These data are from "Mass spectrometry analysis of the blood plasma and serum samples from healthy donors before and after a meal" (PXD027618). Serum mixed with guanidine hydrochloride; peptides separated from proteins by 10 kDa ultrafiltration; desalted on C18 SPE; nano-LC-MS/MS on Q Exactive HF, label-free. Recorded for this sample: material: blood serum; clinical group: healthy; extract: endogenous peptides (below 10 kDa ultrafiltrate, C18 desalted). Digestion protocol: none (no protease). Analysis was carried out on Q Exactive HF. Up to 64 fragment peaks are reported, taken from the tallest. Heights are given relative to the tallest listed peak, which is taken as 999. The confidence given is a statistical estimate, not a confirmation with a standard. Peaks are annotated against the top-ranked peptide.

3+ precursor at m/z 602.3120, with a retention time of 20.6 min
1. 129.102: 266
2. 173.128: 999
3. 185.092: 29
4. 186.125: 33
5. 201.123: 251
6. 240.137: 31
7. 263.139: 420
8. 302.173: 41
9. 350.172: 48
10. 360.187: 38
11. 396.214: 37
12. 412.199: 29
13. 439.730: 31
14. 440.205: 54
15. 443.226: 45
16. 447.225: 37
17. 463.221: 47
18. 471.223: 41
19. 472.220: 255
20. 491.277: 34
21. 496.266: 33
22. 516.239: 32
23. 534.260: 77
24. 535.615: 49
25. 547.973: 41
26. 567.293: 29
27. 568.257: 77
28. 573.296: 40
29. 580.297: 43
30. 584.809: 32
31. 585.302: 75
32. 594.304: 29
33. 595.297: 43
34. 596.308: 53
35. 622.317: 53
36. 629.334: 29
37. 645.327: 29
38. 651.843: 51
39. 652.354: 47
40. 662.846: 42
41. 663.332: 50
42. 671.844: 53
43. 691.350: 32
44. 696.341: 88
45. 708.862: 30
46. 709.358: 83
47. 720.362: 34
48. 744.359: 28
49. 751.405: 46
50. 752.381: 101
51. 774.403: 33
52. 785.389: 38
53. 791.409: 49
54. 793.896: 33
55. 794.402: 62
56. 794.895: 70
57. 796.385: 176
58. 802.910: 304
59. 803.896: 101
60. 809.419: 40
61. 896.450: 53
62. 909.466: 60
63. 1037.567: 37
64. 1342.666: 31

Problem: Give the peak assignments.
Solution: 263.139 y_2, 350.172 y_3, 622.317 y_6, 709.358 y_7, 796.385 y_8, 909.466 y_9, 1037.567 y_10, 651.843 y_12 2+, 708.862 y_13 2+, 752.381 y_14 2+, 802.910 y_15 2+, 201.123 b_2, 302.173 b_3, 896.450 b_8, 691.350 y_7-H2O, 793.896 y_15-H2O 2+, 794.402 y_15-NH3 2+, 439.730 b_8-H2O 2+, 496.266 b_9-H2O 2+, 173.128 a_2, 596.308 precursor-H2O 3+, 185.092 internal-SP, 186.125 internal-GK, 360.187 internal-SSGK

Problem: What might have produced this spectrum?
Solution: SLTSNHQKISSGKSSPF
Assignment confidence: very high, 99%
Close rivals: nothing close

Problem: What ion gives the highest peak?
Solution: m/z 173.128 is labelled a_2, which refers to the first 2 residues (SL), charge 1+, minus CO.